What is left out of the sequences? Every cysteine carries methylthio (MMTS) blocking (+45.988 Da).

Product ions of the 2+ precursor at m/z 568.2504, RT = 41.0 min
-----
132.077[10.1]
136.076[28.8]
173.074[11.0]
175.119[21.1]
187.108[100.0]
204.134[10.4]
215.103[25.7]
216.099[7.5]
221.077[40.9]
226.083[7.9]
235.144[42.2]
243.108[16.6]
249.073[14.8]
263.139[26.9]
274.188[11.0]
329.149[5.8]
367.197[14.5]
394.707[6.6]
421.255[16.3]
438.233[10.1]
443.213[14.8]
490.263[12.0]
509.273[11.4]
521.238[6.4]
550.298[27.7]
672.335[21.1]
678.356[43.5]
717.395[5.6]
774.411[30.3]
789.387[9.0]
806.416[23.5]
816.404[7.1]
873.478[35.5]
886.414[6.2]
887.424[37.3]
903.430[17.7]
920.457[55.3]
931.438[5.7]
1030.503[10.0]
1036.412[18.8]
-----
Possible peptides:
  VCSQYAAYGK (prob. 99%)
PTMs: only the fixed ones
Chemical formula: C49H74N12O15S2
Calculated monoisotopic mass: 1134.4838 Da
Precursor error: +2.2 ppm
Intensity explained: 37%
Cleavages seen: 7 of 9
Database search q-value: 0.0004
Source protein: Vitamin D-binding protein (Gc, P04276)
Protein's organism: Rattus norvegicus
Labelled peaks: 136.076 immonium Y, 187.108 y(2)-NH3, 204.134 y(2), 221.077 a(2), 249.073 b(2), 367.197 y(3), 438.233 y(4), 509.273 y(5), 672.335 y(6), 887.424 y(8), 1036.412 y(9)
Another precursor seems to contribute: DVNQQEFVR (2+, m/z 567.78): 175.119 y(1), 215.103 b(2), 274.188 y(2), 421.255 y(3), 550.298 y(4), 678.356 y(5), 806.416 y(6), 920.457 y(7)

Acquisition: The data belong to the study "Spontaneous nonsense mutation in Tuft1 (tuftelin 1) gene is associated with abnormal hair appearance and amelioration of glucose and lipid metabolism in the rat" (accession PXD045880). Sample organism: Rattus norvegicus. Liver powder solubilised in 1% SDS, reduced with TCEP, alkylated with MMTS, SP4 cleanup, Lys-C/trypsin digestion, C18 desalting; 50 cm C18 nanoLC, 120 min gradient, Orbitrap Exploris 480 DDA with FAIMS (-40/-60 V). Sample details: strain: BXH6 recombinant inbred; material: liver; genotype: wild type. The peptides come from proteins digested with trypsin. The spectra come from Orbitrap Exploris 480, and fragmentation was by HCD.